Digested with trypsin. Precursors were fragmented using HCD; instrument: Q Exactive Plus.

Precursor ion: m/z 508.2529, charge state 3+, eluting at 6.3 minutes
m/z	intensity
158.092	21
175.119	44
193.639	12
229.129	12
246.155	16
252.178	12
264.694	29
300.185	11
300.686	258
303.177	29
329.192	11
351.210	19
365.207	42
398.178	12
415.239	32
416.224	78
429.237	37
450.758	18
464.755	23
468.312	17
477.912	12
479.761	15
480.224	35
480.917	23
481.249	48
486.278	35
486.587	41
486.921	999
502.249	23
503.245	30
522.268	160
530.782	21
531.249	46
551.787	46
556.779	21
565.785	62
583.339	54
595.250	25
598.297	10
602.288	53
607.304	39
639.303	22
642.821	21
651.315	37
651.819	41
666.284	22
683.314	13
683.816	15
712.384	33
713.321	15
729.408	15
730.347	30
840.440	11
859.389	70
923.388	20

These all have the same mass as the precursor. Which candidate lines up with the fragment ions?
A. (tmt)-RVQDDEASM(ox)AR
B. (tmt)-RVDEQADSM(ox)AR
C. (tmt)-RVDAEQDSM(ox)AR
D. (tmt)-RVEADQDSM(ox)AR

Answer: B ((tmt)-RVDEQADSM(ox)AR).

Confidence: 0.99
Assigned peaks: 158.092 [y1-NH3]; 175.119 [y1]; 193.639 [b1²⁺]; 229.129 [y2-NH3]; 246.155 [y2]; 300.686 [b3²⁺]; 329.192 [y3-CH4SO]; 365.207 [b4²⁺]; 416.224 [y4-CH4SO]; 429.237 [b5²⁺]; 464.755 [b6²⁺]; 468.312 [b2-NH3]; 480.224 [y4]; 486.921 [precursor-CH4SO³⁺]; 502.249 [precursor-H2O³⁺]; 522.268 [b7²⁺]; 531.249 [y5-CH4SO]; 556.779 [b8-H2O²⁺]; 565.785 [b8²⁺]; 583.339 [b3-NH3]; 595.250 [y5]; 602.288 [y6-CH4SO]; 639.303 [b9²⁺]; 666.284 [y6]; 712.384 [b4-NH3]; 729.408 [b4]; 730.347 [y7-CH4SO]; 840.440 [b5-NH3]; 859.389 [y8-CH4SO]; 923.388 [y8]